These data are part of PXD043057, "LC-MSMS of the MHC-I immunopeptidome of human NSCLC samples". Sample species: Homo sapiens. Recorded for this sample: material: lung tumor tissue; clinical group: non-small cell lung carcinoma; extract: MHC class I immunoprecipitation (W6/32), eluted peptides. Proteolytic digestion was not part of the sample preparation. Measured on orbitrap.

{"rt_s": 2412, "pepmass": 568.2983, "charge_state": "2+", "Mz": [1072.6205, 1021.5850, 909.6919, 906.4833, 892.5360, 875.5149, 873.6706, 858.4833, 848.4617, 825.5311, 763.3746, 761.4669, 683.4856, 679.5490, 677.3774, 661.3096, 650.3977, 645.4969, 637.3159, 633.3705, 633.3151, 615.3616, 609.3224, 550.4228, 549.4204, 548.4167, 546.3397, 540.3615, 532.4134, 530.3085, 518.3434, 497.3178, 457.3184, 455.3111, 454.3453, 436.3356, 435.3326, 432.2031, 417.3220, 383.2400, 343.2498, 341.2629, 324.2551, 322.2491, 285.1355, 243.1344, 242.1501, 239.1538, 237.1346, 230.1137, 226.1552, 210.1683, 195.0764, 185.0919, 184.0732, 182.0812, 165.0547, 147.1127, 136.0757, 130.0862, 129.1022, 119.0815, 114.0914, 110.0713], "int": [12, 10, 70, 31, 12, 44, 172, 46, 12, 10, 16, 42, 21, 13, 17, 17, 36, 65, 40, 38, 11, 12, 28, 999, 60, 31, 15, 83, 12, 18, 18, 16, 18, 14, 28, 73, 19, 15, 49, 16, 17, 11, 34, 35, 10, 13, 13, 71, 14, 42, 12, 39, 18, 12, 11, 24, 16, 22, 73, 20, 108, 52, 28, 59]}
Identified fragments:
y1 +K 147.1127
y3 +HV 383.2400
y4 +F 530.3085
y5 +F 677.3774
y7 +TQ 906.4833
b2 +TQ 230.1137
y1-H2O 129.1022
y1-NH3 130.0862
imm(H) 110.0713
Putative peptide: TQTQFFHVK, very likely
Chemical formula: C53H78N14O14 | Monoisotopic mass: 1134.5822 Da | Observed mass: 1134.582 Da